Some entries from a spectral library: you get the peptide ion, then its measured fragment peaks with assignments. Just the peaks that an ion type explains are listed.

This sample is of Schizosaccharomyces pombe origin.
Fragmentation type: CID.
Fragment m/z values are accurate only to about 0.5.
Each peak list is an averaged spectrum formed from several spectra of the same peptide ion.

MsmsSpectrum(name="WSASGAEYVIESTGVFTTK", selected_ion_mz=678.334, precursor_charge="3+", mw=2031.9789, mz=np.array([349.30,496.30,560.20,595.30,597.50,640.90,652.60,653.50,689.20,711.00,720.00,753.50,769.50,840.50,843.20,852.40,893.70,951.40,952.30,969.40,1064.40]), ab=np.array([28,58,16,22,40,21,100,21,19,54,19,24,82,27,60,24,32,59,29,20,28]), annotation=["y3","y4","b6","y5","b11 2+","b12 2+","y6","y6 13C","b7","b14-H2O 2+","b14 2+","y7","b15 2+","y8","b16 2+","b8","b17 2+","b9","b9 13C","y9","b10"])
Match probability: 0.99

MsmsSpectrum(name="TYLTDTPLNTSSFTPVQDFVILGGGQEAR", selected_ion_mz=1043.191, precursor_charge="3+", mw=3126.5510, mz=np.array([503.30,560.40,617.30,618.30,674.30,675.30,695.40,787.40,793.50,844.10,900.50,901.50,905.60,917.50,961.10,999.60,1004.70,1019.40,1105.60,1112.10,1114.70,1120.50,1162.20,1171.20,1217.20,1218.80,1227.50,1247.30,1256.20,1284.70,1377.30,1441.70,1468.20,1477.40,1524.80,1542.60,1543.70,1585.80]), ab=np.array([6,14,43,6,100,10,11,29,28,48,28,6,6,9,11,8,8,8,12,8,19,7,18,30,25,27,40,19,28,11,6,59,9,19,7,21,9,7]), annotation=["y4","y5","y6","y6 13C","y7","y7 13C","b6 or y13 2+","y8","y15 2+","y16 2+","y9","y9 13C","b8","y17 2+","y18 2+","y10","y19 2+","b9","b20-H2O 2+","y21 2+","b20 2+","b10","b21-H2O 2+","b21 2+","y23 2+","b22-H2O 2+","b22 2+","b23-H2O 2+","b23 2+","b24 2+","b26 2+","b13 or b27 2+","b28-H2O 2+","b28 2+","b14-H2O","b14","b14 13C","y15"])
Match probability: 0.99

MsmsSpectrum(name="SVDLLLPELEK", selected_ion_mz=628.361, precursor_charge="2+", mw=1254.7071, mz=np.array([302.20,387.30,389.40,397.30,415.40,528.40,613.50,615.30,616.40,619.10,641.40,642.50,728.50,729.50,841.60,842.60,867.50,954.60,962.60,963.60,1069.60,1109.70]), ab=np.array([8,3,2,10,9,27,3,100,6,14,20,2,89,4,30,1,1,5,6,2,19,5]), annotation=["b3","a4","y3","b4-H2O","b4","b5","a6","y5","y5 13C","parent-H2O 2+","b6","b6 13C","y6","y6 13C","y7","y7 13C","b8","y8","b9-H2O","b9-H2O 13C","y9","b10"])
Match probability: 0.99

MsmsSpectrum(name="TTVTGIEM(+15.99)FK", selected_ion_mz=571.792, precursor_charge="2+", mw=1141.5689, mz=np.array([175.10,185.10,203.10,284.20,294.20,302.10,385.10,403.30,441.30,460.30,470.80,521.30,545.30,552.20,553.30,562.70,683.30,702.40,740.30,741.30,831.40,841.40,842.30,849.40,940.40,941.40,978.50,996.40]), ab=np.array([2,4,7,14,3,3,9,12,10,3,21,2,6,17,18,100,15,3,65,6,3,77,7,2,53,5,2,5]), annotation=["a2","b2-H2O","b2","b3-H2O","y2","b3","b4-H2O","b4","y3","b5","y8 2+","y9 2+","a6","y4-H2O","y4-NH3","parent-H2O 2+","y5","b7","y6","y6 13C","b8-H2O","y7","y7 13C","b8","y8","y8 13C","b9-H2O","b9"])
Match probability: 0.99